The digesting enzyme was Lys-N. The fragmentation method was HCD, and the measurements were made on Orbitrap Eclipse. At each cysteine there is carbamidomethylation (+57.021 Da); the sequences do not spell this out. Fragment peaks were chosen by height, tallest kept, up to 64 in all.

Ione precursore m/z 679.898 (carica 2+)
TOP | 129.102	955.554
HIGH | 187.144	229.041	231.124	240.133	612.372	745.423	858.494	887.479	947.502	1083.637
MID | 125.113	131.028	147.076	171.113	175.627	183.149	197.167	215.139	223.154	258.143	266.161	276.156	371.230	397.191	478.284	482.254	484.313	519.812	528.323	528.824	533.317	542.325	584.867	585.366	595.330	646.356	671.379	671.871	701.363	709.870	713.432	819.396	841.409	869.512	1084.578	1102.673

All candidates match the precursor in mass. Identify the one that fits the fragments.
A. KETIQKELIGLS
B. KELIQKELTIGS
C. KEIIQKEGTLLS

Option: B; peptide: KELIQKELTIGS. Matches among the b and y ions: 4 for A, 8 for B and 5 for C.

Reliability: almost certain
Peak labels:
mz,ion
612.37,b5
240.13,b2-H2O
1083.64,b9
533.32,b9-H2O^2
258.14,b2
371.23,b3
542.33,b9^2
869.51,b7
484.31,b4
276.16,y3
Probably mixed in: KHLEINPDHPIVETLRQ [z=3] - y1 147.08, b2 266.16, y5 646.36, y6 745.42, b8 947.50, y8 955.55